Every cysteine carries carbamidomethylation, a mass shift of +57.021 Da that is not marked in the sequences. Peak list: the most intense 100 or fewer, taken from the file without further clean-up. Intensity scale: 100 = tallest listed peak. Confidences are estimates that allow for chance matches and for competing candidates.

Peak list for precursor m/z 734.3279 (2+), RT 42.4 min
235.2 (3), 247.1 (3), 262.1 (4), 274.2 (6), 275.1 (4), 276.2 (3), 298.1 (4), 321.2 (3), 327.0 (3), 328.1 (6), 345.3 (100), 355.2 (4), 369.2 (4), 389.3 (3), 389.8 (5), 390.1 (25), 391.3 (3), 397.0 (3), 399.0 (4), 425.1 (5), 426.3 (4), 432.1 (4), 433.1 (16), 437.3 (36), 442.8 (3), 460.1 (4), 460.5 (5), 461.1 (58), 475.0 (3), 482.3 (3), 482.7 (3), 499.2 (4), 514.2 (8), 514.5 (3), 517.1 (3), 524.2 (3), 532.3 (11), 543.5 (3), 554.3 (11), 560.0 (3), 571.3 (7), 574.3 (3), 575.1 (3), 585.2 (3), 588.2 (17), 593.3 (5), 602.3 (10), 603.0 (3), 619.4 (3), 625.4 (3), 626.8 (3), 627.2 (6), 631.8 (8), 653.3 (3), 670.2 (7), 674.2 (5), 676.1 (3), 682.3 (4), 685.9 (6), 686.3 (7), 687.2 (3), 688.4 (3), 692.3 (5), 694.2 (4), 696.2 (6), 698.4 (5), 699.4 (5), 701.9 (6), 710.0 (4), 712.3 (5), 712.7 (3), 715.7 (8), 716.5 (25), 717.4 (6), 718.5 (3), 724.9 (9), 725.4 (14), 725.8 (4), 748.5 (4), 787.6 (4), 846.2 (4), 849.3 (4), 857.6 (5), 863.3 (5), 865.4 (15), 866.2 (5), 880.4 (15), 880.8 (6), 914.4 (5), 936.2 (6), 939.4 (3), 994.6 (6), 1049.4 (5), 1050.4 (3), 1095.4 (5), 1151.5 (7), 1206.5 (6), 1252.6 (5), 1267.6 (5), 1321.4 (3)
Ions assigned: y2 at 262.1 | a4 at 345.3 | b4-H2O at 355.2 | y4 at 554.3 | b6 at 588.2 | y5 at 682.3 | precursor-H2O++ at 725.4 | y7 at 880.4 | b9 at 914.4 | y9 at 1095.4 | b11 at 1206.5 | y11 at 1267.6 | b12 at 1321.4
Suggested sequence: LSGDTNPTQYEDK
Confidence: 90%
Modifications: none; Formula: C61H94N16O26; Explained intensity: 26%; Backbone bonds with an ion: 7 of 12; From protein: Plastid lipid-associated protein/fibrillin conserved domain-containing protein (AB1Y20_017313, A0AB34JK46); Residues: 317-329; Taxon: Prymnesium parvum; Order not shown by the fragments: L1-S2, G3-D4, T5-N6, P7-T8, Y10-E11

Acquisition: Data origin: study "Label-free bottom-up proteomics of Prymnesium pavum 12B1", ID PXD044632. Source organism: Prymnesium parvum. Sample details: strain: 12B1; material: lyophilized cell pellet; extract: tryptic peptides (urea/SDS lysate). Protease used: trypsin. Tandem mass spectra were obtained on Orbitrap Fusion by means of CID fragmentation. MS2 resolution: low (0.5 m/z tolerance).